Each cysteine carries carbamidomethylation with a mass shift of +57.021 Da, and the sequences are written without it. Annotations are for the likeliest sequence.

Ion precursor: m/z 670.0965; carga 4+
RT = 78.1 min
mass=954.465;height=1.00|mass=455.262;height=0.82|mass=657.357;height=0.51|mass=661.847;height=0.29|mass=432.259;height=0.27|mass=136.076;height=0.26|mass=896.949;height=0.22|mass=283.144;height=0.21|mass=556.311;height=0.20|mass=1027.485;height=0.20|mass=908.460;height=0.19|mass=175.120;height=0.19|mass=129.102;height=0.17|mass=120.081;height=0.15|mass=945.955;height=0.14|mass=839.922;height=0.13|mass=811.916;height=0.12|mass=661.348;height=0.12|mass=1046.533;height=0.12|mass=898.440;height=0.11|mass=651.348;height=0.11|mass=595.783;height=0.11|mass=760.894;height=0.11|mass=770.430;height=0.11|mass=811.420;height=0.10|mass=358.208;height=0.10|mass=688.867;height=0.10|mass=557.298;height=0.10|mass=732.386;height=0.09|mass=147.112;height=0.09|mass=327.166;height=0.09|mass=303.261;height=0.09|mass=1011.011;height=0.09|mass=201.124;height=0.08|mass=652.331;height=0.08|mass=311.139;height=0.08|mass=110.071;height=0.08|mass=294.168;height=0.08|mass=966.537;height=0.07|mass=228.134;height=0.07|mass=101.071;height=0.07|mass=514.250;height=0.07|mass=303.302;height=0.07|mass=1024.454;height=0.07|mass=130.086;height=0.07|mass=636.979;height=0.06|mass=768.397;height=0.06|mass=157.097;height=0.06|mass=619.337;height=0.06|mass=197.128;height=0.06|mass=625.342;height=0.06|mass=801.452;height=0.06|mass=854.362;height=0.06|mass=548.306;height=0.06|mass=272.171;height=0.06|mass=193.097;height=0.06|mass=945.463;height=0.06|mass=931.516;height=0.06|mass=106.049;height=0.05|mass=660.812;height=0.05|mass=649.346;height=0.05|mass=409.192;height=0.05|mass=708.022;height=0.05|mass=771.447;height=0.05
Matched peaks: y1+ (147.112), y3+ (358.208), y4+ (455.262), y4++ (228.134), y5+ (556.311), y6+ (657.357), y7+ (770.430), b13++ (688.867), b14++ (732.386), b15++ (760.894), b16++ (811.420), b17++ (839.922), b18++ (896.949), b19++ (954.465), b20++ (1011.011), b21+++ (708.022), y1-H2O+ (129.102), y1-NH3+ (130.086), b19-H2O++ (945.463), b19-NH3++ (945.955), int PV (197.128), b16++ 13C (811.916)
Matches:
1) DGIARPEEGRPVVSGTGNDITTPPNK (90%)
Elemental formula: C112H185N35O41 | Precursor error: +3.8 ppm | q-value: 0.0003 | Protein match: Isoform 3 of Microtubule-associated protein 4 (MAP4, P27816-3) | Protein positions: 489-514 | Protein's organism: Homo sapiens | Order not shown by the fragments: D1-V13, P24-N25

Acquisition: The biological source of the sample is Homo sapiens. Sample details: material: brain tissue; clinical group: control. Enzymatic digestion was performed using trypsin. Acquisition details: instrument Q Exactive HF, fragmentation HCD.